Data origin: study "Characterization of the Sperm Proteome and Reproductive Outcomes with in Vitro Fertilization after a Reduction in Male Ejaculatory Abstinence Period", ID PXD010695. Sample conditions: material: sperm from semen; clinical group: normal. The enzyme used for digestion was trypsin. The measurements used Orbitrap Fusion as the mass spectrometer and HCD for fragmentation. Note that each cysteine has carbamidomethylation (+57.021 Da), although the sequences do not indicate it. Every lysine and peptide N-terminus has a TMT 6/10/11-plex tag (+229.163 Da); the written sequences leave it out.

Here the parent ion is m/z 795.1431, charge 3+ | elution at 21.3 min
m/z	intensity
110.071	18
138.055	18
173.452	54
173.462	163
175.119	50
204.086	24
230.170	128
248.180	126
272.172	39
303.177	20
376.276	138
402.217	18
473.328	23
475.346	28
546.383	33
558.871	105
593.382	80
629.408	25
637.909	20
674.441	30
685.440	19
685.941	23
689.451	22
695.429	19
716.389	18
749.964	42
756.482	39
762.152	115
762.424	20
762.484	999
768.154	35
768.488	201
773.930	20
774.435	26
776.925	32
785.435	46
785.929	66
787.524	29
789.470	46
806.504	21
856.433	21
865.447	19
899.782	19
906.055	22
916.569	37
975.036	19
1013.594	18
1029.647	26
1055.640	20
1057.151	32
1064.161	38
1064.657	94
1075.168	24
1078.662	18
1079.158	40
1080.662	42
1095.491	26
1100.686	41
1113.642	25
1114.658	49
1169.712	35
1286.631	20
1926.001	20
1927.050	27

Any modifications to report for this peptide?
Yes. Reportable: phosphorylation on S5.

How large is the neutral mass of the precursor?
Neutral mass: 2382.407 Da; formula: (m/z − 1.00728) × 3.

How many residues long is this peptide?
Residues: 13.

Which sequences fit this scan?
KGKDS[Phospho]AIELQAVK
Probability: 99%
Not ruled out: none found

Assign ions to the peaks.
230.170 -> tag ion, 376.276 -> y1+, 475.346 -> y2+, 546.383 -> y3+, 558.871 -> b4++, 593.382 -> b5-H3PO4++, 674.441 -> y4+, 685.440 -> b7-H3PO4++, 685.941 -> b7-H3PO4++ M+1, 749.964 -> b8-H3PO4++, 762.484 -> parent-H3PO4+++, 787.524 -> y5+, 789.470 -> parent-NH3+++, 806.504 -> b9-H3PO4++, 906.055 -> b11-H3PO4++, 916.569 -> y6+, 1029.647 -> y7+, 1100.686 -> y8+, 1169.712 -> y9-H3PO4+